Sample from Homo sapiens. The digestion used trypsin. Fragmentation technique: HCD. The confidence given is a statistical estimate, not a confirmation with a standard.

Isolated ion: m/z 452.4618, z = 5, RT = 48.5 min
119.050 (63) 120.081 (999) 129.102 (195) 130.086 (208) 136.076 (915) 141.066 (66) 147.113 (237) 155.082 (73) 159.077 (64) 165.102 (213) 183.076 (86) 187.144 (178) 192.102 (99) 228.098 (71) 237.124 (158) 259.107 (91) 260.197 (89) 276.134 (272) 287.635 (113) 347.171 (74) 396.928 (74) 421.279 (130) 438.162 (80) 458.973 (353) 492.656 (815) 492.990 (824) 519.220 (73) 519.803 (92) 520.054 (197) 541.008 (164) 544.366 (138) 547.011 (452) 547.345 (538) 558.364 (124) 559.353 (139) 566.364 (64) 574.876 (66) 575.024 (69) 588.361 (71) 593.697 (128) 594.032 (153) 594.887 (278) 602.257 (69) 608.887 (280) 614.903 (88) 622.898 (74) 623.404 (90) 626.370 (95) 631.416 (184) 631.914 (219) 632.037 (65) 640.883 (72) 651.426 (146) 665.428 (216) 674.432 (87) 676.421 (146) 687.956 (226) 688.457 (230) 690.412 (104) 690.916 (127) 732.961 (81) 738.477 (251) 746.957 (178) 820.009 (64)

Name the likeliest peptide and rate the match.
FQADGTYTLIIRLRHNVIK
Conf.: 99%

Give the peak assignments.
120.081 is imm(F), 129.102 is y1-H2O, 130.086 is y1-NH3, 136.076 is imm(Y), 141.066 is internal-GT-H2O, 147.113 is y1, 159.077 is internal-GT, 259.107 is b2-NH3, 260.197 is y2, 276.134 is b2, 347.171 is b3, 421.279 is y10(3+), 458.973 is y11(3+), 492.656 is y12(3+), 492.990 is y12(3+) iso1, 519.220 is b5, 547.011 is y13(3+), 547.345 is y13(3+) iso1, 566.364 is y9-NH3(2+), 574.876 is y9(2+), 602.257 is b6-H2O, 622.898 is y10-NH3(2+), 623.404 is y10-NH3(2+) iso1, 631.416 is y10(2+), 631.914 is y10(2+) iso1, 687.956 is y11(2+), 688.457 is y11(2+) iso1, 738.477 is y12(2+), 820.009 is y13(2+)